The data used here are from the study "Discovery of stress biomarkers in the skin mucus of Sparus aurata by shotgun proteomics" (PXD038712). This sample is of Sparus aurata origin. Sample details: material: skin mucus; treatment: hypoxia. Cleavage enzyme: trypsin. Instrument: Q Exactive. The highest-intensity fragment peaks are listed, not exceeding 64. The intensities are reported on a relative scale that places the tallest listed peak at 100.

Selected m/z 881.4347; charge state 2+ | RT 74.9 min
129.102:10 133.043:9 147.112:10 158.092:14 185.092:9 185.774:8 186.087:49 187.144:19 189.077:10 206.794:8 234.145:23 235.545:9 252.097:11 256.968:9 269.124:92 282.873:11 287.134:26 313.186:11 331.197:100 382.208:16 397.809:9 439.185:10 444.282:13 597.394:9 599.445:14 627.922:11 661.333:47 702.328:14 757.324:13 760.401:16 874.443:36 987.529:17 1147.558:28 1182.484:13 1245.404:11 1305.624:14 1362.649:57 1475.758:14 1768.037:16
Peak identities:
* 147.11 = y1 +K
* 234.15 = y2 +S
* 331.20 = y3 +P
* 444.28 = y4 +I
* 661.33 = y6 +GC(cam)
* 760.40 = y7 +V
* 874.44 = y8 +N
* 987.53 = y9 +L
* 1147.56 = y10 +C(cam)
* 1305.62 = y12 +GT
* 1362.65 = y13 +G
* 186.09 = b2 +NA
* 287.13 = b3 +T
* 129.10 = y1-H2O
* 313.19 = y3-H2O
* 269.12 = b3-H2O
* 382.21 = b4-H2O
* 757.32 = b8-H2O
* 158.09 = a2
* 185.09 = int. PS
* 133.04 = C(cam) immonium
Top candidate: NATLGGTC(cam)LNVGC(cam)IPSK, probability 99%
Elemental formula: C72H124N22O25S2
Calculated mass: 1760.8549 Da
Precursor error: -0.1 ppm
Bonds covered: 13 of 16
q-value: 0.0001
From protein: Dihydrolipoyl dehydrogenase (DLD, A0A671UEK6)
Position in protein: 72-88
Species: Sparus aurata
Residues whose order the peaks leave open: N1-A2, G6-T7, G12-C13